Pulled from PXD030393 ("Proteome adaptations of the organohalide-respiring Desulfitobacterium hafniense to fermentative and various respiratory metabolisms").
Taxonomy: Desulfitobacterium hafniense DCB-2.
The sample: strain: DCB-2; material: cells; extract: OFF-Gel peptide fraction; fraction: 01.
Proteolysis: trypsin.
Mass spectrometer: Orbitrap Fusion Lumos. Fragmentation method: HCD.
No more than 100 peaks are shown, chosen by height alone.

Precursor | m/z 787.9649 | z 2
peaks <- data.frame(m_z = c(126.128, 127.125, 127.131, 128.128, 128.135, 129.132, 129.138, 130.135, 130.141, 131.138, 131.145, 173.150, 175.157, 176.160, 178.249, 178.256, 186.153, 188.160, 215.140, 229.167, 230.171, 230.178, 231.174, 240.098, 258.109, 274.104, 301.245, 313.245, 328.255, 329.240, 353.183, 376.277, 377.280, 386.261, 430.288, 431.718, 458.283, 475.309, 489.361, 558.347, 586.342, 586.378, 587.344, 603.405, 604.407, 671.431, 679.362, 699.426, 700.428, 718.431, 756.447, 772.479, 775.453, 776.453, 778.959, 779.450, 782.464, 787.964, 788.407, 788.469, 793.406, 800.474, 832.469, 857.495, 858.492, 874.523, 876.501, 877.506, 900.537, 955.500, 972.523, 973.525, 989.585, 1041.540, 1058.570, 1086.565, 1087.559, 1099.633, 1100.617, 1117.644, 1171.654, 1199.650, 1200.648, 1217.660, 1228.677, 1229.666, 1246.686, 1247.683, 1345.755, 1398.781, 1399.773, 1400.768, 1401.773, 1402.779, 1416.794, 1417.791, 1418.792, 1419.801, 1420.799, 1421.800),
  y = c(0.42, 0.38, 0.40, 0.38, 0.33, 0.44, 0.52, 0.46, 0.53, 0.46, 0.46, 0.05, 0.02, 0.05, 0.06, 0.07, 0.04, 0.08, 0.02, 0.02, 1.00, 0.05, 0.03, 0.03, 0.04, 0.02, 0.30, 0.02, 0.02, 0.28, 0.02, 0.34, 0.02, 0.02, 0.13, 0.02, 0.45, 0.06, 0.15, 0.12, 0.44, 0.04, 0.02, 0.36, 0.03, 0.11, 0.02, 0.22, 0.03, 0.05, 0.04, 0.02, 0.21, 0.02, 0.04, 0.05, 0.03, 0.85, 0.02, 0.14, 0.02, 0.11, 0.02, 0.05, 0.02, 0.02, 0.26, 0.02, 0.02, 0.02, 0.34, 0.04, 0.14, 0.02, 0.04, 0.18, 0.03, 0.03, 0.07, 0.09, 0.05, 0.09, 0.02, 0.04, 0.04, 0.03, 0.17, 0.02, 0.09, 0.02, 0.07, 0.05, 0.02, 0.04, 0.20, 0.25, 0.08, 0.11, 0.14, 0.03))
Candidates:
#1 (+229.16)-VEQLTGDNLK(+229.16), probability 0.99
Modified residues: a TMT 6/10/11-plex tag on the N-terminus and a TMT 6/10/11-plex tag on K10
Molecular formula: C63[13C]8H121N15[15N]2O22
Calculated monoisotopic mass: 1573.9081 Da
Intensity explained: 86%
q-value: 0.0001
Measured neutral mass: 1573.915 Da
Order not fixed by the main ion series: none
Identified fragments: y1 (376.277) | y2 (489.361) | y3 (603.405) | y4 (718.431) | y5 (775.453) | y6 (876.501) | y7 (989.585) | y8 (1117.644) | y9 (1246.686) | b1 (329.240) | b2 (458.283) | b3 (586.342) | b4 (699.426) | b5 (800.474) | b6 (857.495) | b7 (972.523) | b8 (1086.565) | b9 (1199.650) | y3-NH3 (586.378) | y8-H2O (1099.633) | y8-NH3 (1100.617) | y9-H2O (1228.677) | y9-NH3 (1229.666) | b5-H2O (782.464) | b7-NH3 (955.500) | a1 (301.245) | a2 (430.288) | a3 (558.347) | a4 (671.431) | a5 (772.479) | a8 (1058.570) | a9 (1171.654) | p-H2O(2+) (778.959) | p-NH3(2+) (779.450) | p(2+) (787.964) | int(LT) (215.140) | int(EQ-H2O) (240.098) | int(EQ) (258.109) | int(TGD) (274.104) | tag ion (230.171) | reporter (126.128) | reporter (127.125) | reporter (127.131) | reporter (128.128) | reporter (128.135) | reporter (129.132) | reporter (129.138) | reporter (130.135) | reporter (130.141) | reporter (131.138) | reporter (131.145) | tag ion 13C (231.174) | y1 13C (377.280) | b3 13C (587.344) | y3 13C (604.407) | b4 13C (700.428) | y5 13C (776.453) | p(2+) 13C (788.469) | b6 13C (858.492) | y6 13C (877.506) | b7 13C (973.525) | b8 13C (1087.559) | b9 13C (1200.648) | y9 13C (1247.683)